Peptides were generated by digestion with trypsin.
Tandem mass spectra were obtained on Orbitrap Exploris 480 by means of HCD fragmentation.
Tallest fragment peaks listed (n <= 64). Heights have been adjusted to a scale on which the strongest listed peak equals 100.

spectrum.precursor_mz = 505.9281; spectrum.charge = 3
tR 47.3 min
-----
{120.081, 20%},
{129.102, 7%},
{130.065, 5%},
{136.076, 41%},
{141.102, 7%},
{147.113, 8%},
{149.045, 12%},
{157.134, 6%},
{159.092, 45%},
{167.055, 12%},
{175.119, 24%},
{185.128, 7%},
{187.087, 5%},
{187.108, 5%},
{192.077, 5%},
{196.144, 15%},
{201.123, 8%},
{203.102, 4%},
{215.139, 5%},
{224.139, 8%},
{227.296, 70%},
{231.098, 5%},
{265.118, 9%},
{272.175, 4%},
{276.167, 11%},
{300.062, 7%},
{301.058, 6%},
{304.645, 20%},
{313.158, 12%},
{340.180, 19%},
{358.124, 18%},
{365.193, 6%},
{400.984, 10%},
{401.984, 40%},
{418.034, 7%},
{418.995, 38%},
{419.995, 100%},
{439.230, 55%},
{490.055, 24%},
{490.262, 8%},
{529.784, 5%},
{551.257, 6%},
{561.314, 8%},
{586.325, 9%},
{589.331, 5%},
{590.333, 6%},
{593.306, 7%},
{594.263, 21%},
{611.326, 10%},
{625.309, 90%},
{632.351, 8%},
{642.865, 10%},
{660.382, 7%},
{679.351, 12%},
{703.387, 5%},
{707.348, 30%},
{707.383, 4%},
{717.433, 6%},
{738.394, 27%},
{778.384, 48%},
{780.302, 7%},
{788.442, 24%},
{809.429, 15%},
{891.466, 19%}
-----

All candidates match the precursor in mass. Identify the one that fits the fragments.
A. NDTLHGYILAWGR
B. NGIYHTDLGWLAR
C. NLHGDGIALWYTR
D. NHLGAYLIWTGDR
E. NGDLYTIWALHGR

C

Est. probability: 99%
Labelled peaks: 625.31 y4, 439.23 y3, 778.38 b8, 159.09 Imm-W, 136.08 Imm-Y, 707.35 b7, 738.39 y5, 175.12 y1, 594.26 b6, 304.65 y4-NH3++, 891.47 b9, 809.43 y6, 313.16 y4++, 679.35 a7, 276.17 y2, 265.12 int(YT), 185.13 int(IA), 157.13 int(IA-CO), 365.19 b3